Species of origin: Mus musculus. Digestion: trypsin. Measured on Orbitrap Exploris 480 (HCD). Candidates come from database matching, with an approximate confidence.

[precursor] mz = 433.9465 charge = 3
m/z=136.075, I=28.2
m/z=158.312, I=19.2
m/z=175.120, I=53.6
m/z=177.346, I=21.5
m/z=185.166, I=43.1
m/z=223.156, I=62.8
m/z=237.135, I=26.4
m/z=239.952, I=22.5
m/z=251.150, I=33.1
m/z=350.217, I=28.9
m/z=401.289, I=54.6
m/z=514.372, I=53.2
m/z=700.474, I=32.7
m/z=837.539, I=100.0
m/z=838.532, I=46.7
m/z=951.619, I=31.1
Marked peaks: [(175.120, "y1"), (401.289, "y3"), (514.372, "y4"), (700.474, "y6"), (837.539, "y7"), (350.217, "b3"), (185.166, "a2"), (223.156, "internal HI-CO"), (237.135, "internal VH"), (251.150, "internal HI")]
Putative IDs: {"IVHIHSVIILR": 0.99}
Mods: none; Precursor error: -0.8 ppm; Matched intensity: 74%; Cleavages seen: 6 of 10; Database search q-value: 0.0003; Measured neutral mass: 1298.818 Da